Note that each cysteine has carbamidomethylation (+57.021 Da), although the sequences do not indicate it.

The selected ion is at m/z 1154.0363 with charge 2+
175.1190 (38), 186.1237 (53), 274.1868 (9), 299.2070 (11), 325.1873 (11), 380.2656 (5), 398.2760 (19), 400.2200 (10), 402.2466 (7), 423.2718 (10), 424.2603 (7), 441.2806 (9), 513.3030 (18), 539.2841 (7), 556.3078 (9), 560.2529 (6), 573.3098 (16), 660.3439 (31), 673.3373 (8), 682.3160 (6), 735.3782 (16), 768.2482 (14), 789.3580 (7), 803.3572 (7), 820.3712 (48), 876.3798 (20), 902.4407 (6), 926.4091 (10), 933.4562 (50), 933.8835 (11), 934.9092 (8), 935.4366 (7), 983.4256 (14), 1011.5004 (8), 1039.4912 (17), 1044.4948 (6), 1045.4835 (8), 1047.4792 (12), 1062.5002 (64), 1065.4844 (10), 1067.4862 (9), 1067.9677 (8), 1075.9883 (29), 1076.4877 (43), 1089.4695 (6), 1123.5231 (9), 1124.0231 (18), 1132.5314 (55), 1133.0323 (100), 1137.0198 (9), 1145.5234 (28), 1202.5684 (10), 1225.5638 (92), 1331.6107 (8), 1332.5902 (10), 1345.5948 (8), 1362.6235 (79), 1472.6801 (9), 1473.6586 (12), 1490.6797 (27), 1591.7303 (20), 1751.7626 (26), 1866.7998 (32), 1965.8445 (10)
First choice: [+43.0058]-IGKVDCTQHYELCSGNQVR
Reliability: 99%
Runners-up: none
Calculated mass: 2306.0532 Da | Precursor mass error: +2.1 ppm | Protein match: Thioredoxin domain-containing protein 5 (TXNDC5, Q8NBS9) | Protein positions: 242-260 | Organism: Homo sapiens | Neutral mass: 2306.058 Da
Matched peaks: 175.1190 y(1); 186.1237 a(2); 274.1868 y(2); 325.1873 b(3)-NH3; 400.2200 internal GKVD; 402.2466 y(3); 423.2718 b(4)-H2O; 424.2603 b(4)-NH3; 441.2806 b(4); 539.2841 b(5)-NH3; 556.3078 b(5); 573.3098 y(5); 660.3439 y(6); 820.3712 y(7); 876.3798 y(14)^2+; 933.4562 y(8); 983.4256 y(16)^2+; 1044.4948 y(9)-H2O; 1045.4835 y(9)-NH3; 1047.4792 y(17)^2+; 1062.5002 y(9); 1065.4844 b(9)-NH3; 1067.4862 y(18)-NH3^2+; 1075.9883 y(18)^2+; 1076.4877 y(18)^2+ M+1; 1145.5234 precursor-NH3^2+; 1225.5638 y(10); 1345.5948 y(11)-NH3; 1362.6235 y(11); 1472.6801 y(12)-H2O; 1473.6586 y(12)-NH3; 1490.6797 y(12); 1591.7303 y(13); 1751.7626 y(14); 1866.7998 y(15); 1965.8445 y(16)

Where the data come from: Derived from Homo sapiens. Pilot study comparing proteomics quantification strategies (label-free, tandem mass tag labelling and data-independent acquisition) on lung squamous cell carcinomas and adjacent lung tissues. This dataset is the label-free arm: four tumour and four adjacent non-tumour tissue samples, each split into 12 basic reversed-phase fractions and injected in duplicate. Sample conditions: material: lung tissue; clinical group: lung squamous cell carcinoma tumor; method: label-free LC-MS/MS, Q Exactive, basic reversed-phase fractionation; fraction: bRPLC fraction 12. Proteins were cut into peptides with trypsin. Tandem mass spectra were obtained by HCD.